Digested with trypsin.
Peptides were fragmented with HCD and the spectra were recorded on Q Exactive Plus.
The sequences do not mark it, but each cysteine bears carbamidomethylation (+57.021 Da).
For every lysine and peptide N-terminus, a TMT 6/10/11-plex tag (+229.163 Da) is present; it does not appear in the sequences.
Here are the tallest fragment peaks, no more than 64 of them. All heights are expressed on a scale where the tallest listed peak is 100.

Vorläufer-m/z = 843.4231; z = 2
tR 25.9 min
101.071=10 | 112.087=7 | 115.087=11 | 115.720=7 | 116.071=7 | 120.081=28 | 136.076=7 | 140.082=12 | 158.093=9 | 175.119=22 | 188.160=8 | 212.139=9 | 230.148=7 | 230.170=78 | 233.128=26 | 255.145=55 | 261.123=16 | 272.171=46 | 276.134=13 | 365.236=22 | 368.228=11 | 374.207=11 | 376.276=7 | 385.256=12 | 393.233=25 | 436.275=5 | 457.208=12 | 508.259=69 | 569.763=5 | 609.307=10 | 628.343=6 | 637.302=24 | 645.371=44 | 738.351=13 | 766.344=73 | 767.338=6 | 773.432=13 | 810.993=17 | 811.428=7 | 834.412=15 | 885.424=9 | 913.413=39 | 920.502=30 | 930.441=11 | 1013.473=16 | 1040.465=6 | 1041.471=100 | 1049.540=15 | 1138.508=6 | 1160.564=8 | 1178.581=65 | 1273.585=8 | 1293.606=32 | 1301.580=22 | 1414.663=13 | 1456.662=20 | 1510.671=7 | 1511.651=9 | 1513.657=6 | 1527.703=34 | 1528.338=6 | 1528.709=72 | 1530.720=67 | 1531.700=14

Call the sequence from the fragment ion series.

The precursor at m/z 843.4231 with charge 2+ has a neutral mass of 1684.832 Da.

y series read C-terminus first; origin at water plus a proton (19.018):
y1 175.119: +156.101 = R
y2 272.171: +97.052 = P
y3 385.256: +113.085 = L/I
y5 645.371: +260.115 = possibly L/I + M(+15.99), or P + Y (order not shown)
y6 773.432: +128.061 = Q
y7 920.502: +147.070 = F
y8 1049.540: +129.038 = E
y9 1178.581: +129.041 = E
y10 1293.606: +115.025 = D
Whole peptide (MH+) minus the last y ion: 392.23 = Y with the terminal +229.16

b series read N-terminus first; origin at a proton (1.007):
b1 393.233: +392.226 = Y with the terminal +229.16
b2 508.259: +115.026 = D
b3 637.302: +129.043 = E
b4 766.344: +129.042 = E
b5 913.413: +147.069 = F
b6 1041.471: +128.058 = Q
b8 1301.580: +260.109 = possibly L/I + M(+15.99), or P + Y (order not shown)
b9 1414.663: +113.083 = L/I
From the last b ion to the whole peptide (MH+ - H2O): 253.17 = possibly P + R (order not shown)

These steps get as far as YDEEFQ{260.109}LPR, leaving the gaps open. Leu and Ile weigh the same, so both are written L.

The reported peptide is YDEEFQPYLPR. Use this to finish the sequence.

The gap of 260.109 is PY, calculated 260.116.
Its calculated mass is 1684.830 Da, and the precursor gives 1684.832.

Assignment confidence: 0.99
Peak assignments:
101.071 → imm Q
112.087 → imm R-NH3
120.081 → imm F
136.076 → imm Y
158.093 → y1-NH3
175.119 → y1
230.170 → tag ion
233.128 → int. PY-CO
255.145 → y2-NH3
261.123 → int. PY
272.171 → y2
276.134 → int. FQ
365.236 → a1
368.228 → y3-NH3
374.207 → int. PYL
385.256 → y3
393.233 → b1
508.259 → b2
609.307 → a3
628.343 → y5-NH3
637.302 → b3
645.371 → y5
738.351 → a4
766.344 → b4
773.432 → y6
834.412 → p-H2O²⁺
913.413 → b5
920.502 → y7
1013.473 → a6
1041.471 → b6
1049.540 → y8
1160.564 → y9-H2O
1178.581 → y9
1273.585 → a8
1293.606 → y10
1301.580 → b8
1414.663 → b9